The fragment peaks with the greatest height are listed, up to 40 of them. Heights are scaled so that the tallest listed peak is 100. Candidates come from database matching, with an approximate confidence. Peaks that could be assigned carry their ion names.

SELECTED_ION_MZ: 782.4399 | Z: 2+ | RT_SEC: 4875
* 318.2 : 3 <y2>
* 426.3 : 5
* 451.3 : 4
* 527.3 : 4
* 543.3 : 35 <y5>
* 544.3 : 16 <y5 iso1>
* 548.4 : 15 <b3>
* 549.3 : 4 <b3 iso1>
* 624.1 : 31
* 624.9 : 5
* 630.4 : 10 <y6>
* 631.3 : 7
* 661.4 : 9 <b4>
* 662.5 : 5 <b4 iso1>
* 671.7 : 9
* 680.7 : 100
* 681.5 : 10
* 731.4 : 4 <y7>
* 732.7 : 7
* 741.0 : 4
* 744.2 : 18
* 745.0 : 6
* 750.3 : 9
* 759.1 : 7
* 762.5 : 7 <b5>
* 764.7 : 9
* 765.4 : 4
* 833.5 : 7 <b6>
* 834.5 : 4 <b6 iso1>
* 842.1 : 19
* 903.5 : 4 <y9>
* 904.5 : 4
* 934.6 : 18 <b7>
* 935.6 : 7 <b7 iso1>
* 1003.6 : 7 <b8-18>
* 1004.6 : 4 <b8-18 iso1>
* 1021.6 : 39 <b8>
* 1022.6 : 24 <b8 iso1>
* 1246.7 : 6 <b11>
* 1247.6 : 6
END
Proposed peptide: (tmtpro)-AATITATSPGALW, confident
Modified residues: a TMTpro tag on the N-terminus | Intensity explained: 46% | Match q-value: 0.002 | Protein match: cAMP-dependent protein kinase type II-beta regulatory subunit (PRKAR2B, P31323) | Taxon: Homo sapiens | Measured neutral mass: 1562.865 Da | Specificity: one end was not made by the enzyme

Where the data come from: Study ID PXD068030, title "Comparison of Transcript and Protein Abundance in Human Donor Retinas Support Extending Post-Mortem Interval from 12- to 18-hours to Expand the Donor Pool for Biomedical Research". The sample derives from Homo sapiens. Retina punches were lysed in SDS/TEAB by bead beating and sonication, then S-Trap trypsin digested and TMTpro 16-plex labelled. The mixture was split into 20 online high-pH fractions, then run on low-pH 140-min RP LC on an Orbitrap Eclipse with SPS-MS3. Sample conditions: material: retina (macular punch inferior to fovea); mixed in multiplex: post-mortem interval 12 h and 18 h, 7 donors; fraction: high pH fraction 27% acetonitrile. Proteins were proteolysed with trypsin. Fragmentation by CID; spectra measured on Orbitrap Eclipse. Low-resolution MS/MS; allow 0.5 m/z on fragment masses.